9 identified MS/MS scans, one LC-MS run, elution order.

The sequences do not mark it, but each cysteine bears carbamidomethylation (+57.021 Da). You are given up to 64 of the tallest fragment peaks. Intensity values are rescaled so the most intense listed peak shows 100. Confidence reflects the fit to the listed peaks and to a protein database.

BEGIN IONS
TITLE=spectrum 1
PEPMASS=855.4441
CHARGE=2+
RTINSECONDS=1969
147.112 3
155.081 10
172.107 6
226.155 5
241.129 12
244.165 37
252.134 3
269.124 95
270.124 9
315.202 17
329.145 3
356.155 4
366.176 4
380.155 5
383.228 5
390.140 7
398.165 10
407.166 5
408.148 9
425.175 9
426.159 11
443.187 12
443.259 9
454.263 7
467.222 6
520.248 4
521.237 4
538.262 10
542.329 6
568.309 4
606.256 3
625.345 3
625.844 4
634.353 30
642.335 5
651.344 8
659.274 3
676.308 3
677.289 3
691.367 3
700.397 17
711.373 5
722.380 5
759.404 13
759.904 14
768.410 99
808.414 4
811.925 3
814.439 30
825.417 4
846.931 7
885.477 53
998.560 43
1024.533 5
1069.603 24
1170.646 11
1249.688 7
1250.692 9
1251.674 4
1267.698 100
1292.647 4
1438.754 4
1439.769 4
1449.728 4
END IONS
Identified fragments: 1267.698 [y13], 768.410 [y16 2+], 269.124 [internal-PGN], 885.477 [y9], 998.560 [y10], 244.165 [y2], 814.439 [y8], 634.353 [y13 2+], 1069.603 [y11], 315.202 [y3], 700.397 [y7], 759.904 [y16-NH3 2+], 759.404 [y16-H2O 2+], 443.187 [b5], 1170.646 [y12], 426.159 [b5-NH3], 155.081 [internal-PG], 538.262 [internal-PGNPTA], 1250.692 [y13-H2O iso1], 443.259 [y4], 425.175 [b5-H2O], 846.931 [parent-NH3 2+], 454.263 [internal-PTALA], 1249.688 [y13-H2O], 542.329 [y5], 467.222 [internal-PGNPT], 226.155 [y2-H2O], 383.228 [internal-PTAL], 711.373 [y15-NH3 2+], 356.155 [internal-SPGN], 1439.769 [y15 iso1], 1438.754 [y15], 366.176 [internal-PGNP], 568.309 [internal-PTALAN], 625.844 [y13-NH3 2+], 329.145 [b4], 691.367 [y14 2+], 625.345 [y13-H2O 2+], 811.925 [y17 2+], 147.112 [y1]
Possible identities:
  SSPGNPTALANGTVQAPK | 99%
Monoisotopic mass: 1708.8744 Da
Backbone bonds with an ion: 16 of 17
Order taken from the database: G12-T13

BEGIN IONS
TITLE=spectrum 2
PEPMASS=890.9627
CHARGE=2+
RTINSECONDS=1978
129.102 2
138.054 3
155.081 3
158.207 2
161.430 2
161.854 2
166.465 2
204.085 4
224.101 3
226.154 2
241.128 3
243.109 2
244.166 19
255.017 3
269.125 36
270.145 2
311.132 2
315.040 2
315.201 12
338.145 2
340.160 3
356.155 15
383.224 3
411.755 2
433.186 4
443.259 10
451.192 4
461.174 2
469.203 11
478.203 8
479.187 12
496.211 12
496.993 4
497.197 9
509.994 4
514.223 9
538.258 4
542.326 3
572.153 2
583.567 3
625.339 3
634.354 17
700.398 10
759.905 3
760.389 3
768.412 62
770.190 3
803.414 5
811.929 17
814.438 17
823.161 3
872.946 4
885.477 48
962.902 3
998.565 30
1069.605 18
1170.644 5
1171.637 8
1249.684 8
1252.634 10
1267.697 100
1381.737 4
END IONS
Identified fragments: 1267.697 [y13], 768.412 [y16 2+], 885.477 [y9], 269.125 [internal-PGN], 998.565 [y10], 244.166 [y2], 1069.605 [y11], 814.438 [y8], 634.354 [y13 2+], 811.929 [y17 2+], 356.155 [internal-SPGN], 496.211 [b6-H2O], 315.201 [y3], 700.398 [y7], 443.259 [y4], 497.197 [b6-NH3], 514.223 [b6], 1249.684 [y13-H2O], 1170.644 [y12], 803.414 [y17-NH3 2+], 538.258 [internal-PGNPTA], 1381.737 [y14], 759.905 [y16-NH3 2+], 542.326 [y5], 155.081 [internal-PG], 625.339 [y13-H2O 2+], 270.145 [internal-PTA], 226.154 [y2-H2O], 243.109 [internal-ANG], 129.102 [y1-H2O]
Possible identities:
  ASSPGNPTALANGTVQAPK | 99%
Monoisotopic mass: 1779.9115 Da
Backbone bonds with an ion: 14 of 18
Order taken from the database: A1-S2, P4-G5, G13-T14, P18-K19

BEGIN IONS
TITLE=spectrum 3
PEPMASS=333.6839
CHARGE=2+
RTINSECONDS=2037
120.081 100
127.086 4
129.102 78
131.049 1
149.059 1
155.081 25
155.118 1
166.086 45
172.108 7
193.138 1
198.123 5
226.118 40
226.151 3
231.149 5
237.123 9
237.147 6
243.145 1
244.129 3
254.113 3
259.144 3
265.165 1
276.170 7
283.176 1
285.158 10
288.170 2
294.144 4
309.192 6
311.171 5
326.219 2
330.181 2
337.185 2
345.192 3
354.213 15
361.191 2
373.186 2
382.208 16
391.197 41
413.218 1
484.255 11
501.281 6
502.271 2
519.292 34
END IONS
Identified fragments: 120.081 [immonium F], 166.086 [y1], 391.197 [y4], 226.118 [internal-PGA], 519.292 [y5], 155.081 [internal-PG], 354.213 [internal-KPGA], 484.255 [b5-NH3], 237.123 [y2], 276.170 [b2], 501.281 [b5], 127.086 [internal-PG-CO], 294.144 [y3], 259.144 [b2-NH3], 373.186 [y4-H2O], 502.271 [y5-NH3], 283.176 [internal-KPG], 413.218 [b4-NH3]
Possible identities:
  FKPGAF | 98%
Monoisotopic mass: 665.3537 Da
Backbone bonds with an ion: 5 of 5
Order taken from the database: none

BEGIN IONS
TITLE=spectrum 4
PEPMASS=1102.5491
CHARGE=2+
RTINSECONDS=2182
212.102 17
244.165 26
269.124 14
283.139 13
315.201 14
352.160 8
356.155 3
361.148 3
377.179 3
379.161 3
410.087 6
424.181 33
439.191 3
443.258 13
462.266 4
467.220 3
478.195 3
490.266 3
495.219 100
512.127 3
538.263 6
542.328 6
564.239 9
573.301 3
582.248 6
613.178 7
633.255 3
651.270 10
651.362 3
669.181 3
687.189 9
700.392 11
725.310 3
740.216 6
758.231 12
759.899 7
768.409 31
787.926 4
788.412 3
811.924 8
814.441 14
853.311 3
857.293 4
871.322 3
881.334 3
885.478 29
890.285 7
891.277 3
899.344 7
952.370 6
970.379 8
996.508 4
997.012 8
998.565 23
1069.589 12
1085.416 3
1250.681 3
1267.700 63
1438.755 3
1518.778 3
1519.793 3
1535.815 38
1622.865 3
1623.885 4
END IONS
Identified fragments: 495.219 [b5], 1267.700 [y13], 1535.815 [y16], 424.181 [b4], 768.409 [y16 2+], 885.478 [y9], 244.165 [y2], 998.565 [y10], 212.102 [internal-PN], 814.441 [y8], 315.201 [y3], 269.124 [internal-PGN], 283.139 [internal-PNA], 443.258 [y4], 1069.589 [y11], 700.392 [y7], 651.270 [b7-H2O], 564.239 [b6-H2O], 811.924 [y17 2+], 997.012 [y21 2+ iso1], 759.899 [y16-NH3 2+], 582.248 [b6], 538.263 [internal-PGNPTA], 542.328 [y5], 996.508 [y21 2+], 467.220 [a5], 1622.865 [y17], 1519.793 [y16-NH3 iso1], 1518.778 [y16-NH3], 356.155 [internal-SPGN], 1438.755 [y15], 1250.681 [y13-NH3], 478.195 [b5-NH3]
Possible identities:
  [-17.0265]-QTPNASSPGNPTALANGTVQAPK | 99%
Monoisotopic mass: 2203.0869 Da
Backbone bonds with an ion: 16 of 22
Order taken from the database: Q1-T2, P3-N4, G9-N10, P11-T12, G17-T18, P22-K23

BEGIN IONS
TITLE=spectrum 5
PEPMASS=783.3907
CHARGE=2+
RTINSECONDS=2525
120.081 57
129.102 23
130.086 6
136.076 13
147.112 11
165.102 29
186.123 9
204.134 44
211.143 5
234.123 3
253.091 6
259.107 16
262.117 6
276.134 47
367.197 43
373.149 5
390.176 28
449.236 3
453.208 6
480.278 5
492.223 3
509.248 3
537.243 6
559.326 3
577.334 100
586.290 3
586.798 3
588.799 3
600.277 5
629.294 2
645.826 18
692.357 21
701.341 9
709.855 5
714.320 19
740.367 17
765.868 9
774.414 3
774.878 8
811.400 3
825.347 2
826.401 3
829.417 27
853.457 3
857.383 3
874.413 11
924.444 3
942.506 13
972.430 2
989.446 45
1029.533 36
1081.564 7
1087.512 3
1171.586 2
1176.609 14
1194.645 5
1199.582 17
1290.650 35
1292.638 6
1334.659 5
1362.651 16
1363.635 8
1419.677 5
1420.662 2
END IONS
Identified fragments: 577.334 [y5], 120.081 [immonium F], 276.134 [b2], 989.446 [b8], 204.134 [y2], 367.197 [y3], 1029.533 [y9], 1290.650 [y11], 390.176 [b3], 829.417 [y7], 129.102 [y1-H2O], 692.357 [y6], 645.826 [y11 2+], 1199.582 [b10], 259.107 [b2-NH3], 1362.651 [b11], 1176.609 [y10], 136.076 [immonium Y], 942.506 [y8], 147.112 [y1], 874.413 [b7], 186.123 [y2-H2O], 774.878 [parent-NH3 2+], 253.091 [internal-HD], 537.243 [b4], 453.208 [internal-SLHD], 130.086 [y1-NH3], 262.117 [internal-NF], 373.149 [b3-NH3], 211.143 [internal-PL], 709.855 [y12 2+], 480.278 [y4], 1419.677 [b12], 509.248 [a4], 857.383 [b7-NH3], 811.400 [y7-H2O], 234.123 [internal-NF-CO], 588.799 [y10 2+], 1171.586 [a10]
Possible identities:
  FQNFSLHDPLYGK | 99%
Monoisotopic mass: 1564.7674 Da
Backbone bonds with an ion: 12 of 12
Order taken from the database: none

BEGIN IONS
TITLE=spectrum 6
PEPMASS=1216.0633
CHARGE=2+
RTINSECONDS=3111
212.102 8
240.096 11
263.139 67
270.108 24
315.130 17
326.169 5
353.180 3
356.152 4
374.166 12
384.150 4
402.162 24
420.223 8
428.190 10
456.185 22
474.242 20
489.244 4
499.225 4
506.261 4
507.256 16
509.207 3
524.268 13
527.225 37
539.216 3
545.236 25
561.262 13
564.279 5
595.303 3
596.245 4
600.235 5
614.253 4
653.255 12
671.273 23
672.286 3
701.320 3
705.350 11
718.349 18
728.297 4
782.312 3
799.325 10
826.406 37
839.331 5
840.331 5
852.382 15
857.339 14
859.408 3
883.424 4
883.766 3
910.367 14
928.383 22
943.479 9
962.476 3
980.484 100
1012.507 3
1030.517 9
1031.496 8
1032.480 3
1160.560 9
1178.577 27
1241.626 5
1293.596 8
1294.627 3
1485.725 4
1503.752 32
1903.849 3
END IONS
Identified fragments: 980.484 [y10], 263.139 [y2], 826.406 [y8], 527.225 [internal-PGDWA], 1503.752 [y15], 1178.577 [y12], 402.162 [b4], 270.108 [internal-PGD], 671.273 [b7], 928.383 [b9], 456.185 [internal-PGDW], 474.242 [y4], 315.130 [b3], 507.256 [internal-PGPPAS], 857.339 [b8], 910.367 [b9-H2O], 561.262 [y5], 524.268 [internal-PLDPT], 374.166 [a4], 653.255 [b7-H2O], 240.096 [b2-H2O], 1160.560 [y12-H2O], 212.102 [internal-PN], 420.223 [internal-PGPPA], 1293.596 [y13], 326.169 [internal-PLD], 564.279 [internal-PPASPN], 840.331 [b8-NH3], 839.331 [b8-H2O], 1485.725 [y15-H2O], 883.424 [y9], 384.150 [b4-H2O], 962.476 [y10-H2O], 353.180 [internal-PTPG], 539.216 [b6-NH3]
Possible identities:
  [+42.0106]-SQGSPGDWAPLDPTPGPPASPNPF | 99%
Monoisotopic mass: 2430.1128 Da
Backbone bonds with an ion: 13 of 23
Order taken from the database: S1-G3, P5-D7, P10-L11, P13-T14, P17-A19, P21-N22, P23-F24

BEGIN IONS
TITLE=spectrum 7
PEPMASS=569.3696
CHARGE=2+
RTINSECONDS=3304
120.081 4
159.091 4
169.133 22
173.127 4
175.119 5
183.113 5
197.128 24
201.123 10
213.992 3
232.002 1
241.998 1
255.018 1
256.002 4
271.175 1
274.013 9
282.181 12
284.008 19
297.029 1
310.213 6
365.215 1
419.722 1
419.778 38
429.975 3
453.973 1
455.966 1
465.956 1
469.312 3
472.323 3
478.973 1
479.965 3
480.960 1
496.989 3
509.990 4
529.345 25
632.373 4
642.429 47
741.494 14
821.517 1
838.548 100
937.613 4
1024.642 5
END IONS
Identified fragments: 838.548 [y8], 642.429 [y6], 419.778 [y8 2+], 529.345 [y5], 197.128 [internal-VP], 169.133 [internal-VP-CO], 741.494 [y7], 282.181 [b3-H2O], 201.123 [b2], 310.213 [internal-PVI], 175.119 [y1], 1024.642 [y10], 183.113 [b2-H2O], 173.127 [a2], 937.613 [y9], 469.312 [y9 2+], 472.323 [y4], 821.517 [y8-NH3], 271.175 [y2-NH3]
Possible identities:
  LSVPVIGALLR | 99%
Monoisotopic mass: 1136.7281 Da
Backbone bonds with an ion: 8 of 10
Order taken from the database: A8-L10

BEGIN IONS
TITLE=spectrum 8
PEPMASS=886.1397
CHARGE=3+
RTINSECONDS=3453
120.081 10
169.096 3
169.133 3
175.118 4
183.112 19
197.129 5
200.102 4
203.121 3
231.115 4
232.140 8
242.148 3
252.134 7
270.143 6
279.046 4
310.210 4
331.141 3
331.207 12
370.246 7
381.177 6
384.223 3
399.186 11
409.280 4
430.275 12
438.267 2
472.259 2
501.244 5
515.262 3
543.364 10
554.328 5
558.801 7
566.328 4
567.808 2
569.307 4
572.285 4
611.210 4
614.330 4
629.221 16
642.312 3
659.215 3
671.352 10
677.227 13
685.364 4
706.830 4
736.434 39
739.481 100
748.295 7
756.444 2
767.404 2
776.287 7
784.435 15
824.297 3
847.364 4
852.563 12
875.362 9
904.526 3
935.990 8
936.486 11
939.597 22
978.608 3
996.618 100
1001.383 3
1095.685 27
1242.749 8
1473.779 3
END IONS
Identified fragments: 739.481 [y7], 996.618 [y10], 1095.685 [y11], 939.597 [y9], 331.207 [y3], 852.563 [y8], 430.275 [y4], 399.186 [internal-PATE], 120.081 [immonium F], 543.364 [y5], 1242.749 [y12], 232.140 [y2], 252.134 [internal-PAT-H2O], 370.246 [y7 2+], 270.143 [internal-PAT], 197.129 [internal-PV], 310.210 [internal-LPV], 175.118 [y1], 200.102 [internal-AQ], 409.280 [internal-PVIV], 169.096 [internal-PA], 169.133 [internal-PV-CO], 978.608 [y10-H2O], 384.223 [internal-AQAL], 242.148 [internal-ALG]
Possible identities:
  [+42.0106]-MAQALGIPATECEFVGSLPVIVVGR | 90%
Monoisotopic mass: 2655.3764 Da
Backbone bonds with an ion: 11 of 24
Order taken from the database: M1-E13, P19-V20

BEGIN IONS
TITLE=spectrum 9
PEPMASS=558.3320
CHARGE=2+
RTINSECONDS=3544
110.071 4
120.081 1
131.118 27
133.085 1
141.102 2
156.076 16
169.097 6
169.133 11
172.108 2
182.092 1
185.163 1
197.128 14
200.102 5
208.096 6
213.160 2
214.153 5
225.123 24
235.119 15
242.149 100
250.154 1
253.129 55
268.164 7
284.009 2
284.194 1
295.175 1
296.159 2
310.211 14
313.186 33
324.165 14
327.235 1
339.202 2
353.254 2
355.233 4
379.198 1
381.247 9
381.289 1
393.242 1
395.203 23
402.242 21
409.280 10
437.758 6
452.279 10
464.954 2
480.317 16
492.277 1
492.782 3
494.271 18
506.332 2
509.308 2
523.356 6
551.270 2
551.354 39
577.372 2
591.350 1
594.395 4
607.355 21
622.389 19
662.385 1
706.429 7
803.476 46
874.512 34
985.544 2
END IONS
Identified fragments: 242.149 [b2], 253.129 [y2], 803.476 [y8], 551.354 [internal-PVLVAA], 874.512 [y9], 313.186 [b3], 225.123 [b2-NH3], 395.203 [y4], 607.355 [y6], 402.242 [y8 2+], 622.389 [b6], 494.271 [y5], 480.317 [internal-PVLVA], 156.076 [y1], 235.119 [y2-H2O], 324.165 [y3], 197.128 [internal-PV], 310.211 [internal-PVL], 169.133 [internal-PV-CO], 409.280 [internal-PVLV], 381.247 [internal-APVL], 268.164 [internal-APV], 706.429 [y7], 169.097 [internal-AP], 437.758 [y9 2+], 214.153 [a2], 200.102 [internal-QA], 355.233 [internal-LVAA], 110.071 [immonium H], 594.395 [a6], 339.202 [internal-VAAP], 509.308 [b5], 141.102 [internal-AP-CO], 172.108 [internal-QA-CO], 213.160 [internal-VL], 985.544 [y10-NH3], 296.159 [b3-NH3], 284.194 [internal-LVA], 185.163 [internal-VL-CO], 492.277 [b5-NH3], 295.175 [b3-H2O]
Possible identities:
  LQAPVLVAAPH | 99%
Monoisotopic mass: 1114.6499 Da
Backbone bonds with an ion: 9 of 10
Order taken from the database: L1-Q2

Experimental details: The biological material was derived from Homo sapiens. Ion dissociation was performed by HCD.